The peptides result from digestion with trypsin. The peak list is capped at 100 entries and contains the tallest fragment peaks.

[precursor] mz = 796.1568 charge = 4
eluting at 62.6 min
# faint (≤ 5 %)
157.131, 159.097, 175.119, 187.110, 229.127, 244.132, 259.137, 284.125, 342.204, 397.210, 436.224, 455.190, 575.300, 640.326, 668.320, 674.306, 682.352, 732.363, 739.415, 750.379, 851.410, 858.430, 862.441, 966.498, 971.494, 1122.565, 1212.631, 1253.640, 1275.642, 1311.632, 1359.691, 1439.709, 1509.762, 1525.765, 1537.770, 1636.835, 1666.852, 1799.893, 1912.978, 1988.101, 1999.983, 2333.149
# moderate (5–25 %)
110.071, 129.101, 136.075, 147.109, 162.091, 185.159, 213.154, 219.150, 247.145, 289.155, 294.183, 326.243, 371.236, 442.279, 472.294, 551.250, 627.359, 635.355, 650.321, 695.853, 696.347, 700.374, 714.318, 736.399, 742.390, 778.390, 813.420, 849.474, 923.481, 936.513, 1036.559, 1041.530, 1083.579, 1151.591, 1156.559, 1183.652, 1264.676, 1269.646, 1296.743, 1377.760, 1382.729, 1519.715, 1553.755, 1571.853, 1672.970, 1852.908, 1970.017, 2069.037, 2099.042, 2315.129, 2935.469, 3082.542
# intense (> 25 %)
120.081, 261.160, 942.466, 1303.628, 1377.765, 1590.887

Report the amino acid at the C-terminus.
R (arginine).

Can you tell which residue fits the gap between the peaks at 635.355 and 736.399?
Gap: 101.044 | Match: threonine (T) | Residue mass: 101.048

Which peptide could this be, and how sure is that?
VFNQVEIRPEMVGHYLGEFSITYTPVR
How sure: high, 99%

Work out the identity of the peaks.
immonium H	110.071
immonium F	120.081
immonium Y	136.075
y1	175.119
a2	219.150
b2	247.145
internal VEI	342.204
y3	371.236
y4	472.294
y5	635.355
y6	736.399
b13(2+)	750.379
b20(3+)	778.390
b7-NH3	813.420
y7	849.474
y8	936.513
b18-NH3(2+)	1041.530
b9	1083.579
b10	1212.631
y11	1269.646
y12	1382.729
b14	1636.835
b15	1799.893
b16	1912.978
b17	1970.017
b18	2099.042
b20-H2O	2315.129
b20	2333.149
y25	2935.469
y26	3082.542

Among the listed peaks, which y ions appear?
y1, y3, y4, y5, y6, y7, y8, y11, y12, y25 and y26.

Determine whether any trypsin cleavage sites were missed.
Missed cleavages: none.

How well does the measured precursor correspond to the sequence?
Against the calculated m/z of 796.1589, the error is -2.7 ppm.

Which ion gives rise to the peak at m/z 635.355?
The ion y5 accounts for m/z 635.355: the last 5 residues (YTPVR), charge 1+.